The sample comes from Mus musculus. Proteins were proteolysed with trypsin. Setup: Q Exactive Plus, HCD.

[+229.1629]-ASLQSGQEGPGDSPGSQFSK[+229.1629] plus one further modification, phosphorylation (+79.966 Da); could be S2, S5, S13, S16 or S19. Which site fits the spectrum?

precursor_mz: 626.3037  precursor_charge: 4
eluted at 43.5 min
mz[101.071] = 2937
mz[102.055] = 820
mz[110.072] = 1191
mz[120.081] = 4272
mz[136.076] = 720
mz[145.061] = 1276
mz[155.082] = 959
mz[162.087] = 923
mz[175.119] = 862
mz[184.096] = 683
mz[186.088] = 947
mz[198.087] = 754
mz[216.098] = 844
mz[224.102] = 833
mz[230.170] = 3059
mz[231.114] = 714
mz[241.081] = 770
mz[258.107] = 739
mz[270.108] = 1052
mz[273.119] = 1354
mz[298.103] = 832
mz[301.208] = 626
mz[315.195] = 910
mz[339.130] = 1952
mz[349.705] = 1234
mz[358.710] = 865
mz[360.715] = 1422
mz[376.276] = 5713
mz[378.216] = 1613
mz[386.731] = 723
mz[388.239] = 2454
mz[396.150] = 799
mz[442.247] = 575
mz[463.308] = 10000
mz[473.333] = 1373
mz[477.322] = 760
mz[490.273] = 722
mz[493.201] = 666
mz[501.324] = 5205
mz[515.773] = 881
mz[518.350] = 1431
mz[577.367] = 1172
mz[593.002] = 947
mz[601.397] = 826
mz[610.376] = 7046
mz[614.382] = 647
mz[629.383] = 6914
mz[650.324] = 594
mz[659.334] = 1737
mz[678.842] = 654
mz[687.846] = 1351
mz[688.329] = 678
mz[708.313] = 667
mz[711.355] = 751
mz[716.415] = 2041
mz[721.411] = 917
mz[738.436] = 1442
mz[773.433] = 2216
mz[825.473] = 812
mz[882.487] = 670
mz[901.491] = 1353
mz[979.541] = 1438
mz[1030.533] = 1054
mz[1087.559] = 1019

S13 fits y7++ at 490.273, y5+ at 825.473 and y7+ at 979.541; the alternative, S16, fails to. There is a fit between y2+ at 463.308, y3+ at 610.376 and y4+ at 738.436 and S13, and none between y2+ at 463.308, y3+ at 610.376 and y4+ at 738.436 and S19. Supporting ion data: b5+ at 716.415, b6+ at 773.433 and b7+ at 901.491. Fit: S13, not S5. The modification resides on S13; written in full, [+229.1629]-ASLQSGQEGPGDS[+79.9663]PGSQFSK[+229.1629].

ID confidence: 99%
What each peak is:
101.071 → imm(Q)
102.055 → imm(E)
120.081 → imm(F)
145.061 → int(SG)
155.082 → int(GP)
186.088 → int(GQ)
198.087 → int(QS-H2O)
216.098 → int(QS)
230.170 → intact tag
258.107 → int(QE)
270.108 → int(PGD)
273.119 → int(QSG)
301.208 → b1+
360.715 → y4-H2O++
376.276 → y1+
388.239 → b2+
463.308 → y2+
473.333 → a3+
490.273 → y7++
501.324 → b3+
610.376 → y3+
629.383 → b4+
659.334 → y11-H3PO4++
687.846 → y12-H3PO4++
716.415 → b5+
721.411 → y4-NH3+
738.436 → y4+
773.433 → b6+
825.473 → y5+
882.487 → y6+
901.491 → b7+
979.541 → y7+
1030.533 → b8+
1087.559 → b9+